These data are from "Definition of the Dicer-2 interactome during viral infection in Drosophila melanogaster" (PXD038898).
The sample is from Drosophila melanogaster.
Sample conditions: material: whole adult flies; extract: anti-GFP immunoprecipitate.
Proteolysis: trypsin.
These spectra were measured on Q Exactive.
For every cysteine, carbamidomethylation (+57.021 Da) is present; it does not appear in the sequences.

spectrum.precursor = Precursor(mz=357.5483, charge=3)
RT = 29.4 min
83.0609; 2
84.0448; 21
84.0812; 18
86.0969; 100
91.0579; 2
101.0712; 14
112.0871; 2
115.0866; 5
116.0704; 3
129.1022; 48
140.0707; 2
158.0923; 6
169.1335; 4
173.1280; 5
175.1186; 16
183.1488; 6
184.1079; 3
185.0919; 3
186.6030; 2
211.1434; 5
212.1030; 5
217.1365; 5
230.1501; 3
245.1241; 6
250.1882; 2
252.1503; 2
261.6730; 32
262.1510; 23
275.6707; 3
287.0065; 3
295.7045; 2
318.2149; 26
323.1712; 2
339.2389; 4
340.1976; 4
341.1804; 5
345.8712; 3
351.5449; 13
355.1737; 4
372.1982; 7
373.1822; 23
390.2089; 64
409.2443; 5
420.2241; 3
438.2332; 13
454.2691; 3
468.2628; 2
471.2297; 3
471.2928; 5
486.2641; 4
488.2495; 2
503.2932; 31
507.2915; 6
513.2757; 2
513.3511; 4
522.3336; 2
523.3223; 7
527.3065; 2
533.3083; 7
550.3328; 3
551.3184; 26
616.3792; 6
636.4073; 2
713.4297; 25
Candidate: QTKPLLQSR, 99%
PTMs: none
Calculated mass: 1069.6244 Da
Cleavages seen: 6 of 8
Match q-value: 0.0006
Precursor neutral mass: 1069.623 Da
Peaks accounted for: [(86.0969, "Imm-L/I"), (390.2089, "y3"), (503.2932, "y4"), (551.3184, "b5-NH3"), (713.4297, "y6"), (373.1822, "y3-NH3"), (262.1510, "y2"), (84.0448, "Imm-Q-NH3"), (84.0812, "Imm-K-NH3"), (175.1186, "y1"), (101.0712, "a1"), (438.2332, "b4-NH3"), (351.5449, "p-H2O^3"), (372.1982, "y3-H2O"), (616.3792, "y5"), (183.1488, "internal PL-CO"), (158.0923, "y1-NH3"), (245.1241, "y2-NH3"), (341.1804, "b3-NH3"), (211.1434, "internal PL"), (212.1030, "b2-H2O"), (340.1976, "b3-H2O"), (339.2389, "internal KPL"), (486.2641, "y4-NH3"), (550.3328, "b5-H2O"), (275.6707, "b5-H2O^2"), (230.1501, "internal TK"), (252.1503, "y4^2"), (112.0871, "Imm-R-NH3"), (186.6030, "y3-H2O^2")]